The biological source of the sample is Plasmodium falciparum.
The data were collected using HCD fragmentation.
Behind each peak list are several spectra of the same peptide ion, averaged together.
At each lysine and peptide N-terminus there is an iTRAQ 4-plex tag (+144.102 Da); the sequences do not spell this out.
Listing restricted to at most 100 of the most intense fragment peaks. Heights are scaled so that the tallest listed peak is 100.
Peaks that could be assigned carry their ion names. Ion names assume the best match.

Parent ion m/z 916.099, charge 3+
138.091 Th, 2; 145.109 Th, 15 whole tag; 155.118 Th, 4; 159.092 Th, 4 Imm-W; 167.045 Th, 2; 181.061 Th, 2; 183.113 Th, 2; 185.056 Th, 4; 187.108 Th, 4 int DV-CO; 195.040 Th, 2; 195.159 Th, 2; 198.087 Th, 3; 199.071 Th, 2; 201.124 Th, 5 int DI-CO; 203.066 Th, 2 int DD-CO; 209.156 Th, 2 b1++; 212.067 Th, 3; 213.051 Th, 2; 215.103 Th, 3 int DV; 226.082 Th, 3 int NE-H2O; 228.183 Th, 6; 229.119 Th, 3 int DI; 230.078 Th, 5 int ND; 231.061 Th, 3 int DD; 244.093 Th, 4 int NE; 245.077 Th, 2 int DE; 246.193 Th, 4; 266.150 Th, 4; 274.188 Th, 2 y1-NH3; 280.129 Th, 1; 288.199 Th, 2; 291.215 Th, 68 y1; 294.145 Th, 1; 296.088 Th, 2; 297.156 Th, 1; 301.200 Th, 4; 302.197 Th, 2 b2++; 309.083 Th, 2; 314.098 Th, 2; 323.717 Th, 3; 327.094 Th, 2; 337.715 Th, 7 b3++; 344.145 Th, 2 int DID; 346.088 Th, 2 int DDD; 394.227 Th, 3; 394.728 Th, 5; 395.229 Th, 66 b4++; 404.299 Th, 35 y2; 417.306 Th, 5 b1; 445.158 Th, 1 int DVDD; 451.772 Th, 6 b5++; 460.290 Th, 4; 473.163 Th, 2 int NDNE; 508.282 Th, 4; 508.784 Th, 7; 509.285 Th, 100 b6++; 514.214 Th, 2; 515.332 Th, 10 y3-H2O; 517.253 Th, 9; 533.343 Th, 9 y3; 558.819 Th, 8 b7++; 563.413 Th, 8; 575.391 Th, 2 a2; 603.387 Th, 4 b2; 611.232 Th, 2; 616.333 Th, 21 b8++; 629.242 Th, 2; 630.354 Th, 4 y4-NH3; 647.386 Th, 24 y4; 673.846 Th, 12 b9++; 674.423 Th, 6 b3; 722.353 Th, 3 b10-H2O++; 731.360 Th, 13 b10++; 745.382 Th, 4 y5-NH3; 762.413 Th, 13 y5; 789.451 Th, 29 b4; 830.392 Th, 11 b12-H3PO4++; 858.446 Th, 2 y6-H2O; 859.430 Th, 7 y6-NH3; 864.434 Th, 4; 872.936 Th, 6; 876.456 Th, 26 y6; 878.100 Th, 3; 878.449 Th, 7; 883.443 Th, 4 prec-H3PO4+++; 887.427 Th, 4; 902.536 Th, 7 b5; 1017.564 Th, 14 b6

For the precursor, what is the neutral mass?
2745.275 Da [(m/z − 1.00728) × 3].

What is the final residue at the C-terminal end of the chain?
Lysine, i.e. K.

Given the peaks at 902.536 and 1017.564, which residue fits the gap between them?
The two peaks differ by 115.028; this matches aspartate (D), residue mass 115.027.

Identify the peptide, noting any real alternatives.
KWADIDVDDDES[Phospho]INDNEIK
Confidence in the match: 99%

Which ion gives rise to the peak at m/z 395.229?
m/z 395.229 is labelled b4++, which refers to the first 4 residues (KWAD), charge 2+.

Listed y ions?
y1, y2, y3, y4, y5 and y6.

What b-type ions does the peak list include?
b1, b2, b3, b4, b5, b6, b7, b8, b9 and b10.